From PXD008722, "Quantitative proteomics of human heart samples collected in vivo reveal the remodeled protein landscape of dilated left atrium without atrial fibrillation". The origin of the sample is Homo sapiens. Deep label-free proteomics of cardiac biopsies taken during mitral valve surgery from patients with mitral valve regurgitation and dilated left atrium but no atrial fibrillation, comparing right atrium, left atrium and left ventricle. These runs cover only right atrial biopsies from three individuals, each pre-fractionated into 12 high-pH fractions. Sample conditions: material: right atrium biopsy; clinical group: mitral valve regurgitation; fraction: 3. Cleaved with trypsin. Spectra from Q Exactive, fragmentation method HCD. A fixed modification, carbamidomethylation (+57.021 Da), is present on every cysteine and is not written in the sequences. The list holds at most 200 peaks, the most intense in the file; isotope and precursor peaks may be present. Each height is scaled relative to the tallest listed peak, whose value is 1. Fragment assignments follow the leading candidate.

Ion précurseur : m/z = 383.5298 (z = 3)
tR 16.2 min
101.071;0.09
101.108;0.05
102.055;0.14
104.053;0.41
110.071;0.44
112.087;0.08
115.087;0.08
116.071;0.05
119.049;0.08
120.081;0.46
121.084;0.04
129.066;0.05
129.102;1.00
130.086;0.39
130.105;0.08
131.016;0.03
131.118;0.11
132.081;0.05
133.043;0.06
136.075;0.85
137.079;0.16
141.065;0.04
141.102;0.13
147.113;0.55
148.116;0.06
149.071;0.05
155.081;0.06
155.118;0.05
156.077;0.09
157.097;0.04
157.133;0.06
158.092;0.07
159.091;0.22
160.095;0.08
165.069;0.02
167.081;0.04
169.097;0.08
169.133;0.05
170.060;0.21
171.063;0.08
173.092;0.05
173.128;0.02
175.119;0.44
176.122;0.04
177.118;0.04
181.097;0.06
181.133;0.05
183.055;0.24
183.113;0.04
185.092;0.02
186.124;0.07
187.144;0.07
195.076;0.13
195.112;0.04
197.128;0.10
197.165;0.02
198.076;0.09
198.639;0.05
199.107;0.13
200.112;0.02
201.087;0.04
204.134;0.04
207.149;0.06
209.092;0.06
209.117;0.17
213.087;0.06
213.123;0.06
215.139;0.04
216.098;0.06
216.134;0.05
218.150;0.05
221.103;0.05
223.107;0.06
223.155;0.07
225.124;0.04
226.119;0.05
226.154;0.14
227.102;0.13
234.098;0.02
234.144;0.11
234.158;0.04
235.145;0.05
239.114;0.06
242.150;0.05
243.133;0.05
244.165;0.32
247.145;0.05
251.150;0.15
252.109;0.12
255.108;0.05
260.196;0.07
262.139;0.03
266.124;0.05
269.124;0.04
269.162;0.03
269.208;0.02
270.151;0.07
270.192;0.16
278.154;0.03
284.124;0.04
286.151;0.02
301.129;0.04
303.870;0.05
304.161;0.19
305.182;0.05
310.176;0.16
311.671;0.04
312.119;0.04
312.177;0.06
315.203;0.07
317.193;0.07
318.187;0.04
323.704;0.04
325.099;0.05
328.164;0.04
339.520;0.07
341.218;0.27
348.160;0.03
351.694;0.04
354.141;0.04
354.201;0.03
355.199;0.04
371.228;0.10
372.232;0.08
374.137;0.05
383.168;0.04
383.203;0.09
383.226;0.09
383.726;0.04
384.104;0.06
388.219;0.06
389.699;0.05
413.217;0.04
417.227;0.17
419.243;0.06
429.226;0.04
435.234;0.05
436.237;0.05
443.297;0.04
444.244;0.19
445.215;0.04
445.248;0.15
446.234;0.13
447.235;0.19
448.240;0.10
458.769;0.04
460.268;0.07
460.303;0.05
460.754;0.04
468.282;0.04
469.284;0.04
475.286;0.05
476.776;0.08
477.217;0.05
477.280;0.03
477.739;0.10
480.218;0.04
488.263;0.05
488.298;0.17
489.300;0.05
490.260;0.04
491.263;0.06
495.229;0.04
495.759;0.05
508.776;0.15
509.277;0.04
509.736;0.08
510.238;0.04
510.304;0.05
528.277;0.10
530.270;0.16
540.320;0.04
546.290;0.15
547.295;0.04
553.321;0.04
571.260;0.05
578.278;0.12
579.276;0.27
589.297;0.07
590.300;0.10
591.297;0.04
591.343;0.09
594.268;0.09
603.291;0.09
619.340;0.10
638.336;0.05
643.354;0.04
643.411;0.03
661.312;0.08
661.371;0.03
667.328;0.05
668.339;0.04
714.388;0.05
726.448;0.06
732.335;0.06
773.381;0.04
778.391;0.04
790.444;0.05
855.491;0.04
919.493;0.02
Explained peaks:
y1 175.119
y2 304.161
y4 546.290
y5 661.312
b2 270.192
b3 417.227
b3²⁺ 209.117
b4 488.263
b5 603.291
b6 732.335
y1-NH3 158.092
y2-H2O 286.151
y4-H2O 528.277
b6-CH4SO 668.339
a4 460.268
imm E 102.055
imm M 104.053
imm R-NH3 112.087
y1 13C 176.122
y4 13C 547.295
Top candidate: RLM[Oxidation]ADELER (prob. 0.99)
Mods: oxidation on M3; Molecular formula: C46H81N15O17S; Error: +1.7 ppm; Share of listed intensity explained: 14%; Protein: Protein diaphanous homolog 1 (DIAPH1, O60610); Residues: 43-51; Precursor neutral mass: 1147.568 Da